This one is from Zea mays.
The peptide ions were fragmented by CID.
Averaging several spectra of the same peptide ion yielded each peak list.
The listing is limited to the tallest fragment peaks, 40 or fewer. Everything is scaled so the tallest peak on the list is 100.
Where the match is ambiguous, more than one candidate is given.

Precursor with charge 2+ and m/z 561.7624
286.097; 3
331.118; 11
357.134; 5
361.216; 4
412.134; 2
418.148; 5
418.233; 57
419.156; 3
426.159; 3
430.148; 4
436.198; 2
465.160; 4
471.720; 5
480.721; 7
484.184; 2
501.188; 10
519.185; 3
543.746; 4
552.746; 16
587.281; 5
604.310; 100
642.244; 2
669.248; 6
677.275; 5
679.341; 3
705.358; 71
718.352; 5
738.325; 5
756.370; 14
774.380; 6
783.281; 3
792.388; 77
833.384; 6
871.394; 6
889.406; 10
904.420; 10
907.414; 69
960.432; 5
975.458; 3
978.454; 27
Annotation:
361.216: y3+ +SVR
418.233: y4+ +G
604.310: y5+ +W
705.358: y6+ +T
792.388: y7+ +S
907.414: y8+ +D
978.454: y9+ +A
331.118: b4+
418.148: b5+ +S
519.185: b6+ +T
587.281: y5-NH3+
774.380: y7-H2O+
889.406: y8-H2O+
960.432: y9-H2O+
480.721: y9-H2O++
501.188: b6-H2O+
552.746: precursor-H2O++
419.156: b5+ iso1
Putative IDs:
1. GSADSTWGSVR | 0.99
Elemental formula: C46H71N15O18
Theoretical neutral mass: 1121.5102 Da
Share of listed intensity explained: 83%
Cleavages seen: 7 of 10